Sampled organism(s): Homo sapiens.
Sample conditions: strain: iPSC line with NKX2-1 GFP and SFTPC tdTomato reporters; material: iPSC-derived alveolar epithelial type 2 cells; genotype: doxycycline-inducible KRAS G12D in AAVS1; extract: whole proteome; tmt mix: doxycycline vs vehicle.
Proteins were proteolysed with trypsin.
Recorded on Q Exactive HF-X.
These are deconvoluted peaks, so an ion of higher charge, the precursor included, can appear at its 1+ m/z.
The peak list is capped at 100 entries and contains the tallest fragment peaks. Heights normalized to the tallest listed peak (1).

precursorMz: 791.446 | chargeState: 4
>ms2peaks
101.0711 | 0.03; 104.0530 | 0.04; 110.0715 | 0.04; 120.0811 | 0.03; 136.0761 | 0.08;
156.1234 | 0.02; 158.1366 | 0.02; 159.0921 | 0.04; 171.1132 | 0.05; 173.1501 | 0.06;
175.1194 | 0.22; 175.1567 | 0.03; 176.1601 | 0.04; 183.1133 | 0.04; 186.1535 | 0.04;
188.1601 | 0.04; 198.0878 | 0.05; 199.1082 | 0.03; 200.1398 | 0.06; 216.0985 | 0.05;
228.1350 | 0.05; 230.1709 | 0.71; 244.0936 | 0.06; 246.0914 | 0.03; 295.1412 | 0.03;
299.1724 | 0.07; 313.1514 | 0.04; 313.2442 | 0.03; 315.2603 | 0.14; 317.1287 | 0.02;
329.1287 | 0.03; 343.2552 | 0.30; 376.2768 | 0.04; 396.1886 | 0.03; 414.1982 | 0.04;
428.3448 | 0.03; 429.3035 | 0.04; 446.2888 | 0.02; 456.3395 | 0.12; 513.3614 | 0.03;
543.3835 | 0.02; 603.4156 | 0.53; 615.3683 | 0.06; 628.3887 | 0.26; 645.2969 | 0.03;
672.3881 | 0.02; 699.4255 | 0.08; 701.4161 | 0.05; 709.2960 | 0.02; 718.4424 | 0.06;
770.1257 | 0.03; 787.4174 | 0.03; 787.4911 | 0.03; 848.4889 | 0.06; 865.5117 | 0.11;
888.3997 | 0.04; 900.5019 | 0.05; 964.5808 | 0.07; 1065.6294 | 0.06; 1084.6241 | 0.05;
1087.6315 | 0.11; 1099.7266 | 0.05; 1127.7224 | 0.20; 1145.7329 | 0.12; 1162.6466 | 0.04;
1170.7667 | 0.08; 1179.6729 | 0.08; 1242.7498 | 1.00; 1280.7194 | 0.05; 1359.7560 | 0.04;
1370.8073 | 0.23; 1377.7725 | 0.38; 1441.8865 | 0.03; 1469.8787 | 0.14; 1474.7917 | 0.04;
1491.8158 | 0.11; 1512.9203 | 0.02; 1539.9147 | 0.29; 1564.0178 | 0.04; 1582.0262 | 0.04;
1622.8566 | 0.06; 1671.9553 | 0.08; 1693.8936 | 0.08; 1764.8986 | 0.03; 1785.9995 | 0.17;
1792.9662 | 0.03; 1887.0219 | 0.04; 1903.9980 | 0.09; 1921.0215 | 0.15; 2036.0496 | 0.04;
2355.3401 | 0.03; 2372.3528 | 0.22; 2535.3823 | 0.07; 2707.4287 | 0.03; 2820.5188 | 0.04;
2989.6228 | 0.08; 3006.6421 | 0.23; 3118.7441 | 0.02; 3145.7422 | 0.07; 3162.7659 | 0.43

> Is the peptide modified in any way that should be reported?
Yes. Mods: a TMT 6/10/11-plex tag on the N-terminus, a TMT 6/10/11-plex tag on K7, deamidation on N8 and a TMT 6/10/11-plex tag on K22.

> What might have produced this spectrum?
  [TMT6plex]-LIGDAAK[TMT6plex]N[Deamidated]QVAMNPTNTVFDAK[TMT6plex]R (0.99)

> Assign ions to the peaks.
| m/z | ion |
|---|---|
| 175.12 | y1 |
| 603.42 | y3 |
| 718.44 | y4 |
| 865.51 | y5 |
| 964.58 | y6 |
| 1065.63 | y7 |
| 1179.67 | y8 |
| 1280.72 | y9 |
| 1377.77 | y10 |
| 1491.82 | y11 |
| 1622.86 | y12 |
| 1693.89 | y13 |
| 1792.97 | y14 |
| 1921.02 | y15 |
| 2036.05 | y16 |
| 2535.38 | y19 |
| 2707.43 | y21 |
| 2820.52 | y22 |
| 343.26 | b1 |
| 456.34 | b2 |
| 513.36 | b3 |
| 628.39 | b4 |
| 699.43 | b5 |
| 1127.72 | b7 |
| 1242.75 | b8 |
| 1370.81 | b9 |
| 1469.88 | b10 |
| 1671.96 | b12 |
| 1786.00 | b13 |
| 701.42 | y4-NH3 |
| 848.49 | y5-NH3 |
| 1162.65 | y8-NH3 |
| 1359.76 | y10-H2O |
| 1474.79 | y11-NH3 |
| 1904.00 | y15-NH3 |
| 315.26 | a1 |
| 428.34 | a2 |
| 1099.73 | a7 |
| 1441.89 | a10 |
| 3162.77 | precursor |
| 171.11 | internal IG |
| 198.09 | internal TN-H2O |
| 199.11 | internal PT |
| 200.14 | internal QV-CO |
| 216.10 | internal TN |
| 228.14 | internal QV |
| 244.09 | internal N[Deamidated]Q |
| 246.09 | internal MN |
| 295.14 | internal NPT-H2O |
| 299.17 | internal QVA |
| 313.15 | internal NPT |
| 317.13 | internal AMN |
| 414.20 | internal N[Deamidated]QVA |
| 429.30 | internal AK[TMT6plex] |
| 615.37 | internal DAAK[TMT6plex] |
| 672.39 | internal AK[TMT6plex]N[Deamidated]Q |
| 101.07 | Q immonium |
| 104.05 | M immonium |
| 120.08 | F immonium |
| 230.17 | tag ion |

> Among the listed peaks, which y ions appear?
y1, y3, y4, y5, y6, y7, y8, y9, y10, y11, y12, y13, y14, y15, y16, y19, y21 and y22.

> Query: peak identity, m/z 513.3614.
At m/z 513.3614: b3, corresponding to the first 3 residues (LIG), charge 1+.